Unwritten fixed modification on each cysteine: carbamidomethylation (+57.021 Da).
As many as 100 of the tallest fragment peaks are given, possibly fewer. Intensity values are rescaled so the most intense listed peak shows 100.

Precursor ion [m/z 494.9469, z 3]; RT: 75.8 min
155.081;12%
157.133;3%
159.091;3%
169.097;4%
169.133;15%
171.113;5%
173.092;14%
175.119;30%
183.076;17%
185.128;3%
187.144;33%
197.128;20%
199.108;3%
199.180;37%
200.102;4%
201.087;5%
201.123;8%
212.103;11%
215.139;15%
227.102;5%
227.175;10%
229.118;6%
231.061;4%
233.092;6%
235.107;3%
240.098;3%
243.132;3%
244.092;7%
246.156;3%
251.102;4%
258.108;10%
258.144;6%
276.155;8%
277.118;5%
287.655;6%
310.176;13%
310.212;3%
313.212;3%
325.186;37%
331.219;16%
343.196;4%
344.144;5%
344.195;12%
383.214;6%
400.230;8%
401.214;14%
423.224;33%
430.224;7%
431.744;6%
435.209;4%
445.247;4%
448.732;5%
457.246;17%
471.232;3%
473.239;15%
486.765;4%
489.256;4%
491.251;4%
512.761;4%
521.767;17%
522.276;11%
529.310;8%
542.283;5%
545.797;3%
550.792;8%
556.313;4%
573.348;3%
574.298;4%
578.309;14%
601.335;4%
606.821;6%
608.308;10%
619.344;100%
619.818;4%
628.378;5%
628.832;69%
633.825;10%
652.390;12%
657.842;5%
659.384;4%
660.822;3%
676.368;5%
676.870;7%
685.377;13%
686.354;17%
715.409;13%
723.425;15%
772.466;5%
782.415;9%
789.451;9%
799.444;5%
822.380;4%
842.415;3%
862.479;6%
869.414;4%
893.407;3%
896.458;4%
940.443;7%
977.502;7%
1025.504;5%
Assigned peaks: 175.119 [y1+], 199.180 [a2+], 227.175 [b2+], 310.212 [b3-H2O+], 313.212 [y2-H2O+], 331.219 [y2+], 448.732 [y7-NH3++], 457.246 [y7++], 512.761 [y8-H2O++], 521.767 [y8++], 573.348 [y4+], 578.309 [y9++], 628.832 [y10++], 676.368 [y11-H2O++], 676.870 [y11-H2O++ isotope], 685.377 [y11++], 782.415 [y6-NH3+], 799.444 [y6+], 896.458 [y7-NH3+], 1025.504 [y8-NH3+]
What it could be:
  LLTIENPELERR (very high, 99%)
Mods: none
Monoisotopic mass: 1481.8202 Da
Backbone bonds with an ion: 9 of 11
Protein match: Arsenite methyltransferase (SPO2690, Q5LQ06)
Position in protein: 227-238
Protein's organism: Ruegeria pomeroyi
Precursor neutral mass: 1481.819 Da
Residues whose order the peaks leave open: P7-E8, L9-E10
Further peaks fit a co-eluting peptide: YDDLDFSVKPER [z=3] - 401.214 [y3+], 529.310 [y4+], 628.378 [y5+], 715.409 [y6+], 862.479 [y7+], 977.502 [y8+]

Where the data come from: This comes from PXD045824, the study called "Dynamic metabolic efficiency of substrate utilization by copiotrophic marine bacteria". The study covers Alteromonas macleodii and Ruegeria pomeroyi DSS-3. Conditions of this sample: strain: DSS-3; material: cells; medium: acetate. Digestion of the proteins employed trypsin. Data were collected on Orbitrap Fusion.